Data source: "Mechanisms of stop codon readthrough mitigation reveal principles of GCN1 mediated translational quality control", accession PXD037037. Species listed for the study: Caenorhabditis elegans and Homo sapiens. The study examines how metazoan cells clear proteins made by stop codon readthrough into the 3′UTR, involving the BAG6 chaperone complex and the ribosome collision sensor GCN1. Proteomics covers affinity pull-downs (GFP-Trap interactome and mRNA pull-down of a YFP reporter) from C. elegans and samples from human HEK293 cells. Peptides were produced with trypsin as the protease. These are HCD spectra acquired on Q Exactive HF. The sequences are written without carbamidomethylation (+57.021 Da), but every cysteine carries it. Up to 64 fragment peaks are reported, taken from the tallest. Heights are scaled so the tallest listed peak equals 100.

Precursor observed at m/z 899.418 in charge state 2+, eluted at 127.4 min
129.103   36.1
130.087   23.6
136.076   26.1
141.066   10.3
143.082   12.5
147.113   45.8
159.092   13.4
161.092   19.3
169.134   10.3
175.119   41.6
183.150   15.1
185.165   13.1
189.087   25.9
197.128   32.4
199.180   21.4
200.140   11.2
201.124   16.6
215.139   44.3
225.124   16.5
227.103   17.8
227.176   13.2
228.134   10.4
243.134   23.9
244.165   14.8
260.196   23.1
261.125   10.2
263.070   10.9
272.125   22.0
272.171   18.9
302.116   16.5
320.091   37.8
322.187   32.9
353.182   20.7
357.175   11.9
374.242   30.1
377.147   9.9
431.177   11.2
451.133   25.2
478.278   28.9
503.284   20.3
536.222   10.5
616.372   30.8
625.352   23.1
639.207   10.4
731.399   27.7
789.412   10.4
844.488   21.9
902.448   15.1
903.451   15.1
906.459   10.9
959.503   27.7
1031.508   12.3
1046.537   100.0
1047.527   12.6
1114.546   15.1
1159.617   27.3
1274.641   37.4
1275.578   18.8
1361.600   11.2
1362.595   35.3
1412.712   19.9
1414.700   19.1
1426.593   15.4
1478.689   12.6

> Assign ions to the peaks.
147.113 is y_1; 260.196 is y_2; 374.242 is y_3; 503.284 is y_4; 616.372 is y_5; 731.399 is y_6; 844.488 is y_7; 959.503 is y_8; 1046.537 is y_9; 1159.617 is y_10; 1274.641 is y_11; 1478.689 is y_13; 189.087 is b_2; 377.147 is b_4; 639.207 is b_6; 129.103 is y_1-H2O; 130.087 is y_1-NH3; 1414.700 is y_13-CH4SO; 302.116 is b_3-H2O; 161.092 is a_2; 320.091 is internal GM(+15.99)D; 357.175 is internal LEN; 431.177 is internal DISD; 451.133 is internal MGM(+15.99)D

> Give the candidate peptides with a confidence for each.
TSMGM(+15.99)DISDLDLENIK, 99%

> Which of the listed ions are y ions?
y1, y2, y3, y4, y5, y6, y7, y8, y9, y10, y11 and y13.

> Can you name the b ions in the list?
b2, b4 and b6.

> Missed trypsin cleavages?
No missed cleavages.

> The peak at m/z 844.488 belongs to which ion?
The identity of the m/z 844.488 peak is y_7: the last 7 residues (LDLENIK), charge 1+.